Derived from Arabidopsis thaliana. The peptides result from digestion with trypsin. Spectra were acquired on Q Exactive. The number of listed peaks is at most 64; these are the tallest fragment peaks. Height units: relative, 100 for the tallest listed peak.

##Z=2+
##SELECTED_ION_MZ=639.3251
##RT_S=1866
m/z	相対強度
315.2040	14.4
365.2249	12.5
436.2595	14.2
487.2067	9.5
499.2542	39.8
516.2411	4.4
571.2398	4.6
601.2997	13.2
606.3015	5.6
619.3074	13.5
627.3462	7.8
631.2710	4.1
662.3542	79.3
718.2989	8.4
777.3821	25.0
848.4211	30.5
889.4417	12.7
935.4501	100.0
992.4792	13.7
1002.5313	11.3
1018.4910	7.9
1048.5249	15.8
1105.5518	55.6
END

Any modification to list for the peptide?
No, none to report.

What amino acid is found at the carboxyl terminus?
Residue: lysine (K).

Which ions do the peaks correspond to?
[(365.22, "y(3) +FAK"), (436.26, "y(4) +A"), (662.35, "y(6) +PE"), (777.38, "y(7) +D"), (848.42, "y(8) +A"), (935.45, "y(9) +S"), (1048.52, "y(10) +L"), (1105.55, "y(11) +G")]

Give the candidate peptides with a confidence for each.
TAGLSADPEAFAK - near certain

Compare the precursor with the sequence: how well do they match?
Referenced to the computed m/z of 639.3222, the error is +4.5 ppm.

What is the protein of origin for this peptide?
Chlorophyll a-b binding protein 3, chloroplastic (LHCB3, Q9S7M0), residues 79 to 91.